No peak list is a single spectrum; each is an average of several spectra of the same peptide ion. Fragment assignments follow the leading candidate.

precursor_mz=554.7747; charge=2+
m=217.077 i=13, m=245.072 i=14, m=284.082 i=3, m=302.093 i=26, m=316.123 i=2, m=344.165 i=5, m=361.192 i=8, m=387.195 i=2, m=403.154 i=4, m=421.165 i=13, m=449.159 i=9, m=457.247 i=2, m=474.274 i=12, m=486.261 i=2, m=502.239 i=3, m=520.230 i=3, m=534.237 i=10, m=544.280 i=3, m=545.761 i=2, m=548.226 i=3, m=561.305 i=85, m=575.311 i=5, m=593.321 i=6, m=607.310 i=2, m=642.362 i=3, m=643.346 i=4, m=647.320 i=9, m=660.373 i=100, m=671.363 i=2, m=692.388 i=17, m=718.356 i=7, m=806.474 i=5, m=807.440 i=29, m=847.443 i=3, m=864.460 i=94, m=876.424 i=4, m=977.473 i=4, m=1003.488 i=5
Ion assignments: 361.192 y2 +WR | 474.274 y3 +L | 561.305 y4 +S | 660.373 y5 +V | 807.440 y6 +F | 864.460 y7 +G | 245.072 b2 +DE | 302.093 b3 +G | 449.159 b4 +F | 548.226 b5 +V | 344.165 y2-NH3 | 457.247 y3-NH3 | 544.280 y4-NH3 | 642.362 y5-H2O | 643.346 y5-NH3 | 284.082 b3-H2O | 217.077 a2 | 421.165 a4 | 520.230 a5 | 545.761 parent-H2O 2+ | 387.195 int. SLW | 486.261 int. VSLW
Proposed sequence: DEGFVSLWR
Assignment confidence: confident
Modifications: none; Monoisotopic mass: 1107.5349 Da; Share of listed intensity explained: 83%; Cleavages seen: 6 of 8; Stretches of unproven order: D1-E2, W8-R9

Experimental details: Sample origin: Zea mays. Method used for fragmentation: CID.